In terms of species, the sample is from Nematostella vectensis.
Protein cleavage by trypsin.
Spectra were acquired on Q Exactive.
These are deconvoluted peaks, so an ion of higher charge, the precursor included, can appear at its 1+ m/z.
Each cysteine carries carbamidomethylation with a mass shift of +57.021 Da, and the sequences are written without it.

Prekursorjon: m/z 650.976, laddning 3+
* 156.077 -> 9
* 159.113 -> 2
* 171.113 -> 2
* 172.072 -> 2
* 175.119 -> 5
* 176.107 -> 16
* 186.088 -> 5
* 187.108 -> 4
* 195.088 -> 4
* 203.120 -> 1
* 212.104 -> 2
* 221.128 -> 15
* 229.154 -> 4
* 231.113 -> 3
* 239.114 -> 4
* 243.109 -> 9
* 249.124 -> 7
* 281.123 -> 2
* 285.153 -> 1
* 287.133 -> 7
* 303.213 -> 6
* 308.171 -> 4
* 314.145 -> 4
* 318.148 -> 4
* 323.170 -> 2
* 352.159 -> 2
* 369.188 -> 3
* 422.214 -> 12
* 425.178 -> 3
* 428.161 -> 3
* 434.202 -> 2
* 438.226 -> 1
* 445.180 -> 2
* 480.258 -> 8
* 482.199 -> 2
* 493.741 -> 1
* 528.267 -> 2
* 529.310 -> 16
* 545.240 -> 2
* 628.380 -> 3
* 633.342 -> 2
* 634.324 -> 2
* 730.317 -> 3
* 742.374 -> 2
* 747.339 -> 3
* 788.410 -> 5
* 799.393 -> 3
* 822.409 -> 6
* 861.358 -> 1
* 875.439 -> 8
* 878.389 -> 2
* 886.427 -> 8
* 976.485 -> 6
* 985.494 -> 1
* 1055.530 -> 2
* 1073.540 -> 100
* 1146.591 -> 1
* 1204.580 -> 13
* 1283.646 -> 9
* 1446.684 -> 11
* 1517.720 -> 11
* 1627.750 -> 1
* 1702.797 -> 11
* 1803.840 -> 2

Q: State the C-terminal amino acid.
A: R = arginine.

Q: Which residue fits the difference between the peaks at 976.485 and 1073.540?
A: It works out to 97.055, which fits proline (P) (residue mass 97.053).

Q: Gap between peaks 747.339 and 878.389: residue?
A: A residue mass of 131.040, that of methionine (M), matches the observed gap of 131.050.

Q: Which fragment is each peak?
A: 175.12 y1 +R, 303.21 y2 +K, 529.31 y4 +PE, 628.38 y5 +V, 788.41 y6 +C, 875.44 y7 +S, 438.23 y7^2, 976.49 y8 +T, 1073.54 y9 +P, 1204.58 y10 +M, 1446.68 y13 +GNA, 1517.72 y14 +A, 1702.80 y16 +GQ, 1803.84 y17 +T, 249.12 b2 +FT, 434.20 b4 +GQ, 747.34 b8, 878.39 b9 +M, 1055.53 y9-18, 528.27 y9-18^2, 1627.75 y15-18, 231.11 b2-18, 545.24 b6-17, 730.32 b8-17, 861.36 b9-17, 221.13 a2, 172.07 int. GN, 186.09 int. GQ, 243.11 int. AGN, 287.13 int. TGQ, 314.15 int. GQAG

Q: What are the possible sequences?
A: FTGQAGNAMPTSCVPEKR, secure

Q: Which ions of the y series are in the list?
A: y1, y2, y4, y5, y6, y7, y8, y9, y10, y13, y14, y16 and y17.

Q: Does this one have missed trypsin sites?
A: Cleavage did not occur after K17; the total is 1.

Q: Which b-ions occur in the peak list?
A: b2, b4, b8 and b9.